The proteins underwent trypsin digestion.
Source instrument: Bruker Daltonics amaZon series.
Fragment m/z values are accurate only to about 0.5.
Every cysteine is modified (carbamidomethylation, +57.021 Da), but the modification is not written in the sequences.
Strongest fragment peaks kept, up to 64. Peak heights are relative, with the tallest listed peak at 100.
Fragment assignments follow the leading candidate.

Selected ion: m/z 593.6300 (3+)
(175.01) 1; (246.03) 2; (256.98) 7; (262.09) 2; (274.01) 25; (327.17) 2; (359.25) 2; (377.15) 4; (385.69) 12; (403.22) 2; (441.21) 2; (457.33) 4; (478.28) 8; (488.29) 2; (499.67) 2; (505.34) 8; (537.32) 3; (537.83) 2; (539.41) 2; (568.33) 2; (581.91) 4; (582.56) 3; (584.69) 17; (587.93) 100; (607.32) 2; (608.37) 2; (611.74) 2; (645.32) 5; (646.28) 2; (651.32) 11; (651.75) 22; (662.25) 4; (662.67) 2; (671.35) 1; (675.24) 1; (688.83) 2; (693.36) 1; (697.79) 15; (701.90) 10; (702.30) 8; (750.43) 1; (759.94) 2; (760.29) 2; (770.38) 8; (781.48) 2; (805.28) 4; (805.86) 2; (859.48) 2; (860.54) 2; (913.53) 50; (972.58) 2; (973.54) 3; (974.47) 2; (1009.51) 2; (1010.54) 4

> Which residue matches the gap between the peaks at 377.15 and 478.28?
The gap is 101.13, which matches threonine (T), residue mass 101.05.

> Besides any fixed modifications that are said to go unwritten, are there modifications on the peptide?
The answer is no.

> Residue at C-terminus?
Arginine (R).

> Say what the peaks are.
- 359.25: y3-H2O
- 377.15: y3
- 385.69: y6^2+
- 478.28: y4
- 505.34: b10^2+
- 587.93: precursor-H2O^3+
- 607.32: y5
- 611.74: y10^2+
- 651.75: b12^2+
- 662.25: y11^2+
- 688.83: y12-H2O^2+
- 697.79: y12^2+
- 701.90: b13^2+
- 770.38: y6
- 781.48: b8
- 1009.51: b10

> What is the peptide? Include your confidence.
{"GITIATSHVEYETDSR": "99%"}

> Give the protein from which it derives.
Translation elongation factor Tu (dsmv_3628, S7T7B1), residues 60 to 75.

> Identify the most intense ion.
m/z 587.93, ion precursor-H2O^3+, the whole peptide after loss of water.